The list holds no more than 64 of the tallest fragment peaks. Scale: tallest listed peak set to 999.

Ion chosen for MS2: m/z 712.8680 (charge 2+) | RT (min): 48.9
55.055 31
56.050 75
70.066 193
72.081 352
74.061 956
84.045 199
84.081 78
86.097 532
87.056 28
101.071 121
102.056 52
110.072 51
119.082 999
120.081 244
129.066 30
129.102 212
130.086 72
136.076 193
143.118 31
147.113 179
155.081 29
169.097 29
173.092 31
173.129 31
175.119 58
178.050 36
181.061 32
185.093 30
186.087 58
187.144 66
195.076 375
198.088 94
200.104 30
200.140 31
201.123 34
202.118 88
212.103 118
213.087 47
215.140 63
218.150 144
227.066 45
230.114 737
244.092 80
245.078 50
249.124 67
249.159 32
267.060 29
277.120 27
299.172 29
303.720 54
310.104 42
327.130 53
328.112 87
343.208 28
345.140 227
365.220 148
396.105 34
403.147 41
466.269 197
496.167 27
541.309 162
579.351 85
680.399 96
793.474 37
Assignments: 147.113: y1 +K | 218.150: y2 +A | 365.220: y3 +F | 466.269: y4 +T | 579.351: y5 +L | 680.399: y6 +T | 230.114: b2 +TQ | 345.140: b3 +D | 129.102: y1-H2O | 130.086: y1-NH3 | 200.140: y2-H2O | 201.123: y2-NH3 | 212.103: b2-H2O | 213.087: b2-NH3 | 327.130: b3-H2O | 328.112: b3-NH3 | 74.061: a1 | 202.118: a2 | 187.144: internal-TL-CO | 215.140: internal-TL | 227.066: internal-DE-H2O | 244.092: internal-QD | 245.078: internal-DE | 249.124: internal-TF | 403.147: internal-DEGT | 84.045: Imm-E-H2O | 84.081: Imm-K-NH3 | 86.097: Imm-L/I | 101.071: Imm-Q | 102.056: Imm-E | 120.081: Imm-F
Possible peptides:
* TQDEGTLTLTFAK	99%
PTMs: none
Formula: C62H101N15O23
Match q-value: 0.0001
Precursor neutral mass: 1423.721 Da
Residues the ladder does not order: T1-Q2, E4-L7

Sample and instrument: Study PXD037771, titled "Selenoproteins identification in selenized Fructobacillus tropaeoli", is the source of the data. The biological source of the sample is Fructobacillus tropaeoli. The study examines how the lactic acid bacterium Fructobacillus tropaeoli CRL 2034 makes selenoproteins. Cells were grown with 0 or 5 ppm selenium, and their cell-free extracts were separated by size-exclusion chromatography with selenium detection by ICP-MS. The main selenium peak was then digested and analysed by shotgun proteomics. Recorded for this sample: strain: CRL 2034; material: cell-free extract; medium: MRSf; time: 24 h growth; extract: size-exclusion chromatography selenium peak fraction, trypsin digest. Peptides were generated by digestion with trypsin. Acquisition: HCD on Q Exactive HF.